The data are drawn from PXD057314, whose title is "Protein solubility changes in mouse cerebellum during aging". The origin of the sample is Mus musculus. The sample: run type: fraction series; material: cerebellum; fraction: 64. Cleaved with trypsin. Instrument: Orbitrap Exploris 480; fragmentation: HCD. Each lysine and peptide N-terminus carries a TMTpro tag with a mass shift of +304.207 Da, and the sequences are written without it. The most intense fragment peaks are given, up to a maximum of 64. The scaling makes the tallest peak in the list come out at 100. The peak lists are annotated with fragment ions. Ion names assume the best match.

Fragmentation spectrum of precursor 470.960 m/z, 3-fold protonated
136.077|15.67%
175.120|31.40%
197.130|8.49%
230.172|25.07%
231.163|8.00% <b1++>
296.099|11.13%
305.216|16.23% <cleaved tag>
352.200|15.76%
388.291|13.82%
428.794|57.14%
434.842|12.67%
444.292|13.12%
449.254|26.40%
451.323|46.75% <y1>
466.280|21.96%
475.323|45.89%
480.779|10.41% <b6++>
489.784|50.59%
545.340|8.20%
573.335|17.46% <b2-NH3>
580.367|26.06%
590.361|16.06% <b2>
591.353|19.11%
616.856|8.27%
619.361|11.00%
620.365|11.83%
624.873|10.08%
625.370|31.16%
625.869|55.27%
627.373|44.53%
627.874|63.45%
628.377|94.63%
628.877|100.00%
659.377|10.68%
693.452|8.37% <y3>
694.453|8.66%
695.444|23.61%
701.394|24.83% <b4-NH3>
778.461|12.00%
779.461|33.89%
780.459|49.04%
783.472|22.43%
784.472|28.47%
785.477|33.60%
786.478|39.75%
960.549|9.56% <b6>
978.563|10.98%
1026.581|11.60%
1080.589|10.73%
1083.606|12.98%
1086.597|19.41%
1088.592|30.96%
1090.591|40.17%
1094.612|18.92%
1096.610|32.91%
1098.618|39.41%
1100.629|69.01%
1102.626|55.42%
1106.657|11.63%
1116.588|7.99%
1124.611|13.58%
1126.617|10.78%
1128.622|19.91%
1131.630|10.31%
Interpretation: REAGEIK 80%; or something else 20%